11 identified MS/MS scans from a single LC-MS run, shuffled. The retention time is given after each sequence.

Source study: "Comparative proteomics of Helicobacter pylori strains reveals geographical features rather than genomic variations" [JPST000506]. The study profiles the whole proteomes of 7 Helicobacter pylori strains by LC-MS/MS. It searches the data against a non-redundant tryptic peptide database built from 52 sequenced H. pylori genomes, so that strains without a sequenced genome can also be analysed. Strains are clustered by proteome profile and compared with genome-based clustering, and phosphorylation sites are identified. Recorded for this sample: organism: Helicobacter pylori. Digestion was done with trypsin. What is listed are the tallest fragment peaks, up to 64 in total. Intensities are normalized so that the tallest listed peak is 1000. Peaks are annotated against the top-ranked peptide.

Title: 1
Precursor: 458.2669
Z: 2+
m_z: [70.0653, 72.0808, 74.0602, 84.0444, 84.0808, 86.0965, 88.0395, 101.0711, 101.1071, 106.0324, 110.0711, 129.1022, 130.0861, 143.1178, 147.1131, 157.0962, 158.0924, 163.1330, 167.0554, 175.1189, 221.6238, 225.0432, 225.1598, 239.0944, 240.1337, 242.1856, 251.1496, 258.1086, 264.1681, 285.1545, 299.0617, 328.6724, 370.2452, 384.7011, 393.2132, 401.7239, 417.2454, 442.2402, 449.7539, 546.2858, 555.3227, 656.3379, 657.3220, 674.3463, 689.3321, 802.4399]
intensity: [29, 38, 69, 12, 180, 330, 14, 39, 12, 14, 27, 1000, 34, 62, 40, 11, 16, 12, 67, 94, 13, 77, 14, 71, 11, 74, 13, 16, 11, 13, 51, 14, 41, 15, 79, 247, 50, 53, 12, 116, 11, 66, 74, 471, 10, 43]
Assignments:
m/z 84.0444: imm E-H2O
m/z 84.0808: imm K-NH3
m/z 86.0965: imm L/I
m/z 101.0711: imm Q
m/z 101.1071: imm K
m/z 158.0924: y1-NH3
m/z 175.1189: y1
m/z 225.1598: b2-NH3
m/z 242.1856: b2
m/z 258.1086: QE internal
m/z 328.6724: y5-H2O++
m/z 370.2452: b3
m/z 393.2132: y6-NH3++
m/z 401.7239: y6++
m/z 417.2454: y3
m/z 449.7539: prec-NH3++
m/z 546.2858: y4
m/z 656.3379: y5-H2O
m/z 657.3220: y5-NH3
m/z 674.3463: y5
m/z 802.4399: y6
Sequence: IKQELER (90%); alternatively LKQELER (10%)
Mass alone cannot separate the I and L versions.
RT: 76.8 min

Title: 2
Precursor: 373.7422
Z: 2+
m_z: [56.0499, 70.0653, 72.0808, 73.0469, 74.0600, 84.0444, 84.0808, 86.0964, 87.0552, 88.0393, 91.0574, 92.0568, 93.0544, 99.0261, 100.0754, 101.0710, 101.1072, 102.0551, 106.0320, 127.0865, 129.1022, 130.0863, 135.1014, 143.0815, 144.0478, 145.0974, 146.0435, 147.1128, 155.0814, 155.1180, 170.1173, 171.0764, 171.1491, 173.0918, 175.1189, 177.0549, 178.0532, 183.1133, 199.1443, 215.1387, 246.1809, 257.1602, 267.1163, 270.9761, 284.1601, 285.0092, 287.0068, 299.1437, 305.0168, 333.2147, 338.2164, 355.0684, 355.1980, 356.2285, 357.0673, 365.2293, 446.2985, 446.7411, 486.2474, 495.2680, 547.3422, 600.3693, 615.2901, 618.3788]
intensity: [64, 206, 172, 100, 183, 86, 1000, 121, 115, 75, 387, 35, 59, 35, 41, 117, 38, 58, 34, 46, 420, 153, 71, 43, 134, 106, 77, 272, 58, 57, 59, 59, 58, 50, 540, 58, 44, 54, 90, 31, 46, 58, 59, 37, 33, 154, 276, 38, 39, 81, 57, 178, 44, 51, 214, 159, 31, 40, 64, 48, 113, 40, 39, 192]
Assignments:
m/z 72.0808: imm V
m/z 74.0600: imm T
m/z 84.0808: imm K-NH3
m/z 86.0964: imm L/I
m/z 101.1072: a1
m/z 129.1022: y1-H2O
m/z 130.0863: y1-NH3
m/z 147.1128: y1
m/z 183.1133: b2-NH3
m/z 215.1387: y4-NH3++
m/z 246.1809: y2
m/z 284.1601: b3-NH3
m/z 333.2147: y3
m/z 365.2293: prec-NH3++
m/z 446.2985: y4
m/z 547.3422: y5
m/z 600.3693: b6
m/z 618.3788: y6
Sequence: KATLSVK (99%)
RT: 68.7 min

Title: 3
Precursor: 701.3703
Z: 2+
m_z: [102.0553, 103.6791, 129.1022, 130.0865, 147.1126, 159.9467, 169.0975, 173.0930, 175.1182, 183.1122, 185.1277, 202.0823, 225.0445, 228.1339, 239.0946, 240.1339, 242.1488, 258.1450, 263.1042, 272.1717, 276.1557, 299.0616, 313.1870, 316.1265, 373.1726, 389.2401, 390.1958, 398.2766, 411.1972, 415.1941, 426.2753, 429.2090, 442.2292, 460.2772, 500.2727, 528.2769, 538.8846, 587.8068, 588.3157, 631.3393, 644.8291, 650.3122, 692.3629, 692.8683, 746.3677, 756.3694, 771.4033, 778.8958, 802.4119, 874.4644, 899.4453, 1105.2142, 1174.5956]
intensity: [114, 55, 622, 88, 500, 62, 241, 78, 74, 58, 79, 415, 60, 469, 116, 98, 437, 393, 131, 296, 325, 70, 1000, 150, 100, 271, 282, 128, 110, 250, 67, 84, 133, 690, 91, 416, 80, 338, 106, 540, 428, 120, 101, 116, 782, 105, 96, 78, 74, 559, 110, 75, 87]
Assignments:
m/z 102.0553: imm E
m/z 129.1022: y1-H2O
m/z 130.0865: y1-NH3
m/z 147.1126: y1
m/z 185.1277: AI internal
m/z 202.0823: NS internal
m/z 228.1339: b2
m/z 242.1488: GAI internal
m/z 258.1450: y2-H2O
m/z 276.1557: y2
m/z 316.1265: NSN internal
m/z 373.1726: y3-NH3
m/z 390.1958: y3
m/z 411.1972: b4-H2O
m/z 415.1941: NSNV internal
m/z 429.2090: b4
m/z 528.2769: b5
m/z 587.8068: y11++
m/z 631.3393: y6
m/z 644.8291: y12++
m/z 692.3629: prec-H2O++
m/z 692.8683: prec-H2O++ isotope
m/z 746.3677: y7
m/z 771.4033: b7
m/z 874.4644: y8
m/z 1174.5956: y11
Sequence: INSNVKDGAINEK (99%)
RT: 96.2 min

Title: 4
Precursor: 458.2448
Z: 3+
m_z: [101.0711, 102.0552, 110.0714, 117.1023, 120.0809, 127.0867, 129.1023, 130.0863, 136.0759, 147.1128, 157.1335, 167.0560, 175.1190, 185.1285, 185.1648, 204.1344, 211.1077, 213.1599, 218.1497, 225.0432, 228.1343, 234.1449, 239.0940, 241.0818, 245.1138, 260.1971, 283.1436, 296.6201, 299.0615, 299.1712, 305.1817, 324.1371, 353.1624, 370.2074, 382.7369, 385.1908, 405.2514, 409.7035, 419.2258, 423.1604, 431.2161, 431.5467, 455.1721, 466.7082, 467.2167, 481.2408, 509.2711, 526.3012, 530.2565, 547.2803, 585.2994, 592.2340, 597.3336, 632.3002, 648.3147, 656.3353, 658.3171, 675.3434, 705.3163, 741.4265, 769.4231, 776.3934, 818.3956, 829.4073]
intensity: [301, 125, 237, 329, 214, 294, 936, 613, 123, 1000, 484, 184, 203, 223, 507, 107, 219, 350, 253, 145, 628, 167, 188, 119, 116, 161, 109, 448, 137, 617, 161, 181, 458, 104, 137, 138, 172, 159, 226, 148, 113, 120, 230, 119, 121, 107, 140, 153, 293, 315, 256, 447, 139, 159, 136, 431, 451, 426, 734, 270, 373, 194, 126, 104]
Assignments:
m/z 101.0711: imm Q
m/z 129.1023: y1-H2O
m/z 130.0863: y1-NH3
m/z 147.1128: y1
m/z 211.1077: b2-NH3
m/z 218.1497: y2
m/z 228.1343: b2
m/z 299.1712: b3
m/z 305.1817: y3
m/z 370.2074: ALNA internal
m/z 419.2258: y4
m/z 481.2408: y9++
m/z 509.2711: b5-NH3
m/z 526.3012: b5
m/z 530.2565: y5-NH3
m/z 547.2803: y5
m/z 597.3336: b6
m/z 658.3171: y6-NH3
m/z 675.3434: y6
m/z 776.3934: y7
m/z 829.4073: y8-H2O
Sequence: VQALNATQQNSAK (99%)
RT: 99.6 min

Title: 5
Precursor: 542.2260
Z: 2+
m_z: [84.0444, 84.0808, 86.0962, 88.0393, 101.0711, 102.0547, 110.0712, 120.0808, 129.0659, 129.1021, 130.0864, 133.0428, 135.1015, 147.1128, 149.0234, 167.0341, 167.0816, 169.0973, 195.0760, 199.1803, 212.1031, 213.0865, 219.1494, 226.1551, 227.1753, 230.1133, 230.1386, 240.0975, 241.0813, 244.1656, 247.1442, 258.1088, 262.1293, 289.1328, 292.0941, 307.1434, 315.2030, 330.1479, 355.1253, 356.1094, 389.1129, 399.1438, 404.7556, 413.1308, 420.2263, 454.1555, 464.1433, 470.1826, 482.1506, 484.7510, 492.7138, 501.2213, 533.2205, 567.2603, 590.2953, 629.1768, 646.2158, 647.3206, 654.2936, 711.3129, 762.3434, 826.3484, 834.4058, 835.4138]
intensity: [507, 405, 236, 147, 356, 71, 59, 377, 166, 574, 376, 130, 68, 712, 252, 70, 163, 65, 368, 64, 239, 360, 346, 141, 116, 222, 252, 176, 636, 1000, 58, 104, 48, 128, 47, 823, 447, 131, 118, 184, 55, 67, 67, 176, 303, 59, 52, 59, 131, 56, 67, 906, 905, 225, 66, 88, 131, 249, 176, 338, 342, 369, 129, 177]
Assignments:
m/z 84.0444: imm E-H2O
m/z 84.0808: imm K-NH3
m/z 86.0962: imm L/I
m/z 88.0393: imm D
m/z 101.0711: a1
m/z 102.0547: imm E
m/z 129.1021: y1-H2O
m/z 130.0864: y1-NH3
m/z 133.0428: imm C(cam)
m/z 147.1128: y1
m/z 230.1133: a2
m/z 240.0975: b2-H2O
m/z 241.0813: b2-NH3
m/z 258.1088: b2
m/z 289.1328: y2-H2O
m/z 292.0941: GSM[+15.9949] internal
m/z 307.1434: y2
m/z 355.1253: b3-H2O
m/z 356.1094: b3-NH3
m/z 413.1308: b4-NH3
m/z 420.2263: y3
m/z 533.2205: prec-H2O++
m/z 567.2603: y4
m/z 590.2953: y5-CH4SO
m/z 646.2158: b6-H2O
m/z 647.3206: y6-CH4SO
m/z 654.2936: y5
m/z 711.3129: y6
m/z 762.3434: y7-CH4SO
m/z 826.3484: y7
Sequence: QEDGSM[+15.9949]LC[+57.0215]K (99%)
RT: 77.7 min

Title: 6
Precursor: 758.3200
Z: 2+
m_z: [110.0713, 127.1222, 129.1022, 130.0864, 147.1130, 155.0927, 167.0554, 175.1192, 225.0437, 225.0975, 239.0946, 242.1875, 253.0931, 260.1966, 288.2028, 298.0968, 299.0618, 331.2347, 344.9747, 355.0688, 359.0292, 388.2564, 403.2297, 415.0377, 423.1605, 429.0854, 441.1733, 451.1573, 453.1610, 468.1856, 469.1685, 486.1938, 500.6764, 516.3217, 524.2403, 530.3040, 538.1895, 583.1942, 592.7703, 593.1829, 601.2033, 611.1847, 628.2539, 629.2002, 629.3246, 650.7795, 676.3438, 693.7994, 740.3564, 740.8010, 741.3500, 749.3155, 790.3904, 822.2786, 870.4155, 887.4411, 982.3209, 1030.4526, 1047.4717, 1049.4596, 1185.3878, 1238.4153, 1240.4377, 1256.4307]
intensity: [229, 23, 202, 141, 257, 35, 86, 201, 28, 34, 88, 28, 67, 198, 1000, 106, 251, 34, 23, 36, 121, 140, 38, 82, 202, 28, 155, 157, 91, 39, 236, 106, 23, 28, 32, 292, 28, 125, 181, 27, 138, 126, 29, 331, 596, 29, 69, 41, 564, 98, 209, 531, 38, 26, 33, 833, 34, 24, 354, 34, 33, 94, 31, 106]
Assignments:
m/z 110.0713: imm H
m/z 129.1022: y1-H2O
m/z 130.0864: y1-NH3
m/z 147.1130: y1
m/z 225.0975: DH-CO internal
m/z 242.1875: y2-H2O
m/z 253.0931: DH internal
m/z 260.1966: y2
m/z 298.0968: HC[+57.0215] internal
m/z 331.2347: y3
m/z 388.2564: y4
m/z 441.1733: a4
m/z 451.1573: b4-H2O
m/z 469.1685: b4
m/z 524.2403: y9++
m/z 592.7703: y10++
m/z 601.2033: a5
m/z 611.1847: b5-H2O
m/z 628.2539: PNC[+57.0215]QGA internal
m/z 629.2002: b5
m/z 676.3438: y6
m/z 693.7994: y12++
m/z 749.3155: prec-H2O++
m/z 790.3904: y7
m/z 822.2786: b7-H2O
m/z 870.4155: y8-NH3
m/z 887.4411: y8
m/z 982.3209: b8-H2O
m/z 1030.4526: y9-NH3
m/z 1047.4717: y9
Sequence: ESDHC[+57.0215]PNC[+57.0215]QGALK (99%)
RT: 86.8 min

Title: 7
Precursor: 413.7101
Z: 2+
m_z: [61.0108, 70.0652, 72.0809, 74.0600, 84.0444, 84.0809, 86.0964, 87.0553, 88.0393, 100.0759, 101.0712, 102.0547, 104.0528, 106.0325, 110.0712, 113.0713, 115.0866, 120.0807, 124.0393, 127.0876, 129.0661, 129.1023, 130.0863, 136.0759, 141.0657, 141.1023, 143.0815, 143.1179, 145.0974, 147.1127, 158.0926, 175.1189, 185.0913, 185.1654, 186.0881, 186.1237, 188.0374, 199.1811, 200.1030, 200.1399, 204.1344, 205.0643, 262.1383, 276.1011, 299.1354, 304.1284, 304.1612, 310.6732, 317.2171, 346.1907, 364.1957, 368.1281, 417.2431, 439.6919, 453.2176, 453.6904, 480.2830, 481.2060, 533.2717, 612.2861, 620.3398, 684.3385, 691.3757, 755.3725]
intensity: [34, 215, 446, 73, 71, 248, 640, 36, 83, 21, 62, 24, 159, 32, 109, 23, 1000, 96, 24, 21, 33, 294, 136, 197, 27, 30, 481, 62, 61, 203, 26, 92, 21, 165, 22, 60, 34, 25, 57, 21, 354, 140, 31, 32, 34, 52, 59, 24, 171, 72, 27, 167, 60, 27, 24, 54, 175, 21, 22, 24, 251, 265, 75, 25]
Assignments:
m/z 84.0809: imm K-NH3
m/z 86.0964: imm L/I
m/z 101.0712: AG-CO internal
m/z 104.0528: imm M
m/z 115.0866: a2
m/z 129.0661: AG internal
m/z 129.1023: y1-H2O
m/z 130.0863: y1-NH3
m/z 136.0759: imm Y
m/z 143.0815: b2
m/z 147.1127: y1
m/z 186.1237: y2-H2O
m/z 200.1030: b3
m/z 204.1344: y2
m/z 205.0643: GM[+15.9949] internal
m/z 276.1011: AGM[+15.9949] internal
m/z 317.2171: y3
m/z 368.1281: GM[+15.9949]Y internal
m/z 480.2830: y4
m/z 620.3398: y6-CH4SO
m/z 684.3385: y6
m/z 691.3757: y7-CH4SO
m/z 755.3725: y7
Sequence: AAGM[+15.9949]YLGK (99%)
RT: 103.1 min

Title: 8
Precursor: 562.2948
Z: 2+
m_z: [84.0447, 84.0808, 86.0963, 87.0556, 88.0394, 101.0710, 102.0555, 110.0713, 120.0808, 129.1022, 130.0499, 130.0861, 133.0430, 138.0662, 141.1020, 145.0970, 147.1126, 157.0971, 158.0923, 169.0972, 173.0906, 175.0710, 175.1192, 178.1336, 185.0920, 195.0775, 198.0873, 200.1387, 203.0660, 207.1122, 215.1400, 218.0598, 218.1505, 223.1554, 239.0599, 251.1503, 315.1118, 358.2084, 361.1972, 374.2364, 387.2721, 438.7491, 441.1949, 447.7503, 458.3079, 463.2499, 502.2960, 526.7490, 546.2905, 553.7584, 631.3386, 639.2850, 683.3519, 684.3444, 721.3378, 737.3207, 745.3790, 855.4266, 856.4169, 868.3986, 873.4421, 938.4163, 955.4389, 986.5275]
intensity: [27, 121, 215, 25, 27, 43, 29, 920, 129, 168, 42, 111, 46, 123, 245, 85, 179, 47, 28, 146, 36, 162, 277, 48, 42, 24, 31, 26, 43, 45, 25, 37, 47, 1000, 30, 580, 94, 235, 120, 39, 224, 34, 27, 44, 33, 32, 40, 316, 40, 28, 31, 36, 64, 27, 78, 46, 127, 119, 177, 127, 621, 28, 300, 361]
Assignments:
m/z 84.0447: imm E-H2O
m/z 86.0963: imm L/I
m/z 87.0556: imm N
m/z 88.0394: imm D
m/z 101.0710: imm Q
m/z 102.0555: imm E
m/z 110.0713: imm H
m/z 158.0923: y1-NH3
m/z 175.1192: y1
m/z 223.1554: a2
m/z 251.1503: b2
m/z 361.1972: b3-H2O
m/z 387.2721: y3
m/z 502.2960: y4
m/z 631.3386: y5
m/z 737.3207: b6
m/z 745.3790: y6
m/z 855.4266: y7-H2O
m/z 856.4169: y7-NH3
m/z 873.4421: y7
m/z 986.5275: y8
Sequence: HIQNEDVLR (99%)
RT: 118.3 min

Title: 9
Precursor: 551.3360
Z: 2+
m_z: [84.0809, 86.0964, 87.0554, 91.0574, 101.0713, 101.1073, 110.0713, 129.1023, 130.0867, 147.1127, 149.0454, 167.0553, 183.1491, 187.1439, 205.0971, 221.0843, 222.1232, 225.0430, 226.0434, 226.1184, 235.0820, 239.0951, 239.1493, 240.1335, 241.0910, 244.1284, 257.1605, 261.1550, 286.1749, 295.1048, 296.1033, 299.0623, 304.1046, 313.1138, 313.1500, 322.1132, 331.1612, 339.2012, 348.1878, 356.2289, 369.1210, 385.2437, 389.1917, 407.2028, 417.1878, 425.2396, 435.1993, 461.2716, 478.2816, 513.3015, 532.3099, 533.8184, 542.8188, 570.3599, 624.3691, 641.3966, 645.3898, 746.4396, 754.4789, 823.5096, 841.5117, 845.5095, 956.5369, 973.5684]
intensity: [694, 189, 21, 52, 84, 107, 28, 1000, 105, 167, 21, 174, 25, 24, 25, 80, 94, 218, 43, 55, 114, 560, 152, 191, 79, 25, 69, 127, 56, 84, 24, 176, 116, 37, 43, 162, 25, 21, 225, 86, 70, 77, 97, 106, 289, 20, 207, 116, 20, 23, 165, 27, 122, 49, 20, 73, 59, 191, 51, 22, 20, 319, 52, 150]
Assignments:
m/z 84.0809: imm K-NH3
m/z 86.0964: imm L/I
m/z 87.0554: imm N
m/z 101.0713: imm Q
m/z 101.1073: a1
m/z 129.1023: y1-H2O
m/z 130.0867: y1-NH3
m/z 147.1127: y1
m/z 239.1493: b2-H2O
m/z 240.1335: b2-NH3
m/z 244.1284: y2-NH3
m/z 257.1605: b2
m/z 261.1550: y2
m/z 286.1749: TIA internal
m/z 331.1612: y3-NH3
m/z 339.2012: b3-NH3
m/z 348.1878: y3
m/z 356.2289: b3
m/z 385.2437: VTIA internal
m/z 461.2716: y4
m/z 478.2816: b9++
m/z 532.3099: y5
m/z 542.8188: prec-NH3++
m/z 570.3599: b5
m/z 624.3691: b6-NH3
m/z 641.3966: b6
m/z 645.3898: y6
m/z 746.4396: y7
m/z 754.4789: b7
m/z 823.5096: b8-H2O
m/z 841.5117: b8
m/z 845.5095: y8
m/z 956.5369: y9-NH3
m/z 973.5684: y9
Sequence: KQVTIAISNK (99%)
RT: 119.0 min

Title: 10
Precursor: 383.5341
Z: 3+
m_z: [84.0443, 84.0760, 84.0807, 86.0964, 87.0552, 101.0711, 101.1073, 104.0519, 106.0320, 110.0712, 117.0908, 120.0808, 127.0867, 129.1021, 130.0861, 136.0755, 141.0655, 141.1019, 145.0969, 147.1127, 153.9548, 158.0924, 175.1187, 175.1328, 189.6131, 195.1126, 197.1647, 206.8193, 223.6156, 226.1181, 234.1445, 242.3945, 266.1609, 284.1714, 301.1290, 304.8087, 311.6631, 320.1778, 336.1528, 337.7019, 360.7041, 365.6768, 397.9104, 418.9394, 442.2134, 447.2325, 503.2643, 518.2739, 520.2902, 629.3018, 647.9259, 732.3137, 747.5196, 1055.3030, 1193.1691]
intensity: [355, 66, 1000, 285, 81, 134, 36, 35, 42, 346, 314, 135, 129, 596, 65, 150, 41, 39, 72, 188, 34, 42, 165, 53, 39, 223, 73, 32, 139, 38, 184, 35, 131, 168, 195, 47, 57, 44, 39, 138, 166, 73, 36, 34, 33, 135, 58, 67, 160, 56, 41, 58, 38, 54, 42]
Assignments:
m/z 84.0443: imm Q-NH3
m/z 84.0807: imm K-NH3
m/z 86.0964: imm L/I
m/z 87.0552: imm N
m/z 101.0711: imm Q
m/z 101.1073: a1
m/z 104.0519: imm M
m/z 110.0712: imm H
m/z 129.1021: y1-H2O
m/z 130.0861: y1-NH3
m/z 136.0755: imm Y
m/z 147.1127: y1
m/z 195.1126: b3++
m/z 266.1609: y2-H2O
m/z 284.1714: y2
m/z 447.2325: y3
m/z 503.2643: b4
m/z 518.2739: y4
m/z 629.3018: y5-NH3
Sequence: KIM[+15.9949]NQAYHK (99%)
RT: 56.7 min

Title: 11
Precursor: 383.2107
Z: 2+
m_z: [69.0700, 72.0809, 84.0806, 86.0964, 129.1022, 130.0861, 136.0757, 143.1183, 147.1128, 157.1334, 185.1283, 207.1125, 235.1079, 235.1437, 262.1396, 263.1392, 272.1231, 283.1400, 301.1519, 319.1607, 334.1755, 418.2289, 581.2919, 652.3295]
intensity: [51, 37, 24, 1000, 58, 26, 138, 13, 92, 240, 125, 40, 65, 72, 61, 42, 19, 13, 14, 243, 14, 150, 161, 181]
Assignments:
m/z 72.0809: imm V
m/z 84.0806: imm K-NH3
m/z 86.0964: imm L/I
m/z 129.1022: y1-H2O
m/z 130.0861: y1-NH3
m/z 136.0757: imm Y
m/z 147.1128: y1
m/z 157.1334: a2
m/z 185.1283: b2
m/z 207.1125: AY-CO internal
m/z 235.1079: AY internal
m/z 235.1437: YV-CO internal
m/z 262.1396: y2
m/z 263.1392: YV internal
m/z 272.1231: VGD internal
m/z 301.1519: y3-H2O
m/z 319.1607: y3
m/z 334.1755: AYV internal
m/z 418.2289: y4
m/z 581.2919: y5
m/z 652.3295: y6
Sequence: IAYVGDK (99%)
RT: 116.3 min